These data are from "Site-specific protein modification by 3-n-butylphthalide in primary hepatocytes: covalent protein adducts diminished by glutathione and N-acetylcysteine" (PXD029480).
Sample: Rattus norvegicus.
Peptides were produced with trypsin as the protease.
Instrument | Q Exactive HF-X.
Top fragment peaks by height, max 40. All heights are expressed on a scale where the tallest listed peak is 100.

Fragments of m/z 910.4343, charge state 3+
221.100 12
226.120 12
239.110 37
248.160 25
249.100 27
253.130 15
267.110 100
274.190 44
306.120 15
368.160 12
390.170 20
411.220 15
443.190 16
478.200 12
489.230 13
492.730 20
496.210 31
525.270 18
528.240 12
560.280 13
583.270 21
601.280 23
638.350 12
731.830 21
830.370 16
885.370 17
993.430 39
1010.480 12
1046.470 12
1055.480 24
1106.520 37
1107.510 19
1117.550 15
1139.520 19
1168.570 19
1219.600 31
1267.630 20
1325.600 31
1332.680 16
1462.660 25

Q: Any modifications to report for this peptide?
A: The answer is no.

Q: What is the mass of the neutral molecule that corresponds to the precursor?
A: Neutral mass: 2728.281 Da; formula: (m/z − 1.00728) × 3.

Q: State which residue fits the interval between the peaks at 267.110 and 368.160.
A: A gap of 101.050 fits threonine (T), residue mass 101.048.

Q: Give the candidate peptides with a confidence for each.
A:
#1 HETQPYEVALVHWENEELNYTK (secure, 99%)

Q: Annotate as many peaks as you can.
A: b(2) (267.110), a(2) (239.110), b(4) (496.210), y(10) (1325.600), b(2)-H2O (249.100), y(2) (248.160), y(11) (1462.660), b(9) (1055.480), y(11) 2+ (731.830), b(11) (1267.630), b(8) 2+ (492.730), y(9) (1139.520), b(10) (1168.570), y(4) (525.270), b(7) (885.370), b(7) 2+ (443.190), y(18) 2+ (1117.550), y(3) (411.220), PYEV internal (489.230), b(4)-H2O (478.200), y(8) (1010.480), QP internal (226.120), b(9) 2+ (528.240), b(3) (368.160), b(17) 2+ (1046.470), y(5) (638.350)

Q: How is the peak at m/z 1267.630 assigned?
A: Ion: b(11). m/z: 1267.630. Corresponds to the first 11 residues (HETQPYEVALV), charge 1+.

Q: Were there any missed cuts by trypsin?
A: Zero.